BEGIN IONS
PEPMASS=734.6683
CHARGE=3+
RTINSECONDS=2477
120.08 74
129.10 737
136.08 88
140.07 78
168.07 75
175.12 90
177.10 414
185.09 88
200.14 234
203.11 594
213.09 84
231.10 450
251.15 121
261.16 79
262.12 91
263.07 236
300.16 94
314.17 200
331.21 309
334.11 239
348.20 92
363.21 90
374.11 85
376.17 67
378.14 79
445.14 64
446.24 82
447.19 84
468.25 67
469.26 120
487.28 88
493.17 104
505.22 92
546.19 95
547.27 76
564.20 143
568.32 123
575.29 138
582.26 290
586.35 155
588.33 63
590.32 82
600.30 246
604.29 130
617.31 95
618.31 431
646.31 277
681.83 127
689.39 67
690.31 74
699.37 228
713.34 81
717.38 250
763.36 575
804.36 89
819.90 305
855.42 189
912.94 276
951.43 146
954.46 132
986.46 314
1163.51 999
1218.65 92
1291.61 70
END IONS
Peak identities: y1 +R 175.12, y3 +GV 331.21, y4 +D 446.24, y5 +E 575.29, y6 +D 690.31, y7 +N 804.36, y8 +F 951.43, y10 +PD 1163.51, y10 2+ 582.26, y11 +K 1291.61, y11 2+ 646.31, y12 2+ +A 681.83, y13 2+ +Y 763.36, y14 2+ +I 819.90, y15 2+ +A 855.42, y16 2+ +D 912.94, y17 2+ +M(+15.99) 986.46, b2 +TE 231.10, b3 +M(+15.99) 378.14, b4 +D 493.17, b5 +A 564.20, y17-CH4SO 2+ 954.46, b2-H2O 213.09, b5-H2O 546.19, a2 203.11, prec-CH4SO 3+ 713.34, internal AK 200.14, internal FN 262.12, internal M(+15.99)D 263.07, internal DAI 300.16, internal M(+15.99)DA 334.11, internal AIY 348.20, internal YAK 363.21, internal M(+15.99)DAI 447.19, F immonium 120.08, Y immonium 136.08
Top candidate: TEM(+15.99)DAIYAKPDFNDEDGVR
Chance of being right: 99%
Mods: oxidation on M3 | Calculated monoisotopic mass: 2200.9583 Da | Intensity explained: 63% | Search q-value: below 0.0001

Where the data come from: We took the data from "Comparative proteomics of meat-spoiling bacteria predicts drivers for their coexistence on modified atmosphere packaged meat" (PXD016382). The sample: material: bacterial cells; medium: meat simulation medium; time: exponential growth phase. Protein digestion was performed with trypsin. Which instrument and fragmentation? Q Exactive HF-X and HCD.